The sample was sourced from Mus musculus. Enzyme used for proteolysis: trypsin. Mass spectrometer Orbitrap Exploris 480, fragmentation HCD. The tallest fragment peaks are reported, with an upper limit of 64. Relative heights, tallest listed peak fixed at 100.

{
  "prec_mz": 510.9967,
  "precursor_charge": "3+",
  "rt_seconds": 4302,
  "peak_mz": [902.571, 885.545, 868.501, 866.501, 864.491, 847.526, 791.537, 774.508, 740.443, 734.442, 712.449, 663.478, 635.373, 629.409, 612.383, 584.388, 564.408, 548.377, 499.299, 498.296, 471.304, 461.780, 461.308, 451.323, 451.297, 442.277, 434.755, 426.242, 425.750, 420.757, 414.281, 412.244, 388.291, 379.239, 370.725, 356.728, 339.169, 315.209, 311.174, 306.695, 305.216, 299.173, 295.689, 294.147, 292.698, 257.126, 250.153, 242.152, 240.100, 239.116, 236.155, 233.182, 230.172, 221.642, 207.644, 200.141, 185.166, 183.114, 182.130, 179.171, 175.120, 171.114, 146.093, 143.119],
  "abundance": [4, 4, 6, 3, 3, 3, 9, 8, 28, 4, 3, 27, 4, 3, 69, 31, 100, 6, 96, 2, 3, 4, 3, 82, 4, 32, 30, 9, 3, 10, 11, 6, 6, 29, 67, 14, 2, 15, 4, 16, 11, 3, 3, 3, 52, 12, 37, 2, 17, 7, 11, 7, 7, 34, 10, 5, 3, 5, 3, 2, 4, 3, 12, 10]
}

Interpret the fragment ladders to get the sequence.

From precursor m/z 510.9967 and charge 3+, the neutral mass comes to 1529.968 Da.

y series from the C-terminal end, starting value H2O + H+ (19.018):
y1 451.323: +432.305 = K(+304.21)
y2 564.408: +113.085 = L/I
y3 663.478: +99.070 = V
y4 791.537: +128.059 = Q
Taking the last y ion from MH+ leaves 739.44 = an unassigned stretch

Start at 1.007 (a proton) and follow the b series from the N-terminus:
b1 442.277: +441.270 = H with the terminal +304.21
b2 499.299: +57.022 = G
b3 612.383: +113.084 = L/I
b4 740.443: +128.060 = Q
b5 868.501: +128.058 = Q
Delta (MH+ - H2O - last b): 644.46 = an unassigned stretch

Match = (tmtpro)-HGIQQVLK(tmtpro), mass (calc.) = 1529.954 Da. Caveat: nothing in these steps tells L from I.

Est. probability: 99%
Peaks accounted for:
mz,ion
451.323,y1
564.408,y2
663.478,y3
791.537,y4
442.277,b1
221.642,b1 2+
499.299,b2
250.153,b2 2+
612.383,b3
306.695,b3 2+
740.443,b4
370.725,b4 2+
868.501,b5
434.755,b5 2+
774.508,y4-NH3
902.571,y5-NH3
425.750,b5-H2O 2+
426.242,b5-NH3 2+
414.281,a1
471.304,a2
584.388,a3
712.449,a4
143.119,internal-GI-CO
171.114,internal-GI
242.152,internal-IQ
257.126,internal-QQ
299.173,internal-GIQ
305.216,tag ion